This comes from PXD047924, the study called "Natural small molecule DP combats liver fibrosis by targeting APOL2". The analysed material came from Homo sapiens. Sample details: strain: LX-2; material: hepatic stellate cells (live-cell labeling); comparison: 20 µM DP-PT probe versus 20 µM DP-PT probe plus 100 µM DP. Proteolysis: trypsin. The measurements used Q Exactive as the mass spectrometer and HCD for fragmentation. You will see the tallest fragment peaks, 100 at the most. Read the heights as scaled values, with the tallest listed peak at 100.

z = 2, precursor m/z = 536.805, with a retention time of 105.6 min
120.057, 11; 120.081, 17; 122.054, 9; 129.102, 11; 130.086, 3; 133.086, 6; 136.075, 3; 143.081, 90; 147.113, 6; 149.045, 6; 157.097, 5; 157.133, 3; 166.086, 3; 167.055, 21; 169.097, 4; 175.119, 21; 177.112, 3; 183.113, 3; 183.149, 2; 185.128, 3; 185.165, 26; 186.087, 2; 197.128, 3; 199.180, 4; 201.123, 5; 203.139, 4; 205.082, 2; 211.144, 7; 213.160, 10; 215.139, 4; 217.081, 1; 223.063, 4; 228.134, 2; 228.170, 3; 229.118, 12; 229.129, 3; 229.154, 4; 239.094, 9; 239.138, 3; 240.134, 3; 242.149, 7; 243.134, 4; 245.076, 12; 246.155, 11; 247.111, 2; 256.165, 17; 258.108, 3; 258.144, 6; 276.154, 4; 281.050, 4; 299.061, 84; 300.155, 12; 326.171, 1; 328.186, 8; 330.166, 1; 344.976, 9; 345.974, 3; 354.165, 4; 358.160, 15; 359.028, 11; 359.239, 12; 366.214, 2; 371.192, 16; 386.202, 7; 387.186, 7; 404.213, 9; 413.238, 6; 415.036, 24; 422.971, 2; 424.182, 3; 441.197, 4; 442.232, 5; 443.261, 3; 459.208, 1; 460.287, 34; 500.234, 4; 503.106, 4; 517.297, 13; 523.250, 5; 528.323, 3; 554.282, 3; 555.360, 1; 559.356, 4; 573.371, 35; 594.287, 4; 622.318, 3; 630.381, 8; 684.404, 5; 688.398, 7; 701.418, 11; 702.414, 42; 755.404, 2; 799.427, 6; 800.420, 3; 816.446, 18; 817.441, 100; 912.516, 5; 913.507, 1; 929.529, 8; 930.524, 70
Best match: [Carbamyl]-VLDELTLAR
Certainty: likely, 80%
Competing matches: another sequence or form - unlikely, 20%
Observed mass: 1071.595 Da
Fragment annotation:
y1	175.119
y2	246.155
y3	359.239
y4	460.287
y5	573.371
y6	702.414
y7	817.441
y8	930.524
b1	143.081
b2	256.165
b3	371.192
b4	500.234
y2-NH3	229.129
y4-NH3	443.261
y5-H2O	555.360
y6-H2O	684.404
y7-H2O	799.427
y7-NH3	800.420
y8-H2O	912.516
a2	228.170
internal LA-CO	157.133
internal LA	185.128
internal LT-H2O	197.128
internal LD-CO	201.123
internal LT	215.139
internal DE-CO	217.081
internal LD	229.118
internal EL	243.134
internal DE	245.076
internal LDE	358.160
internal DELT	459.208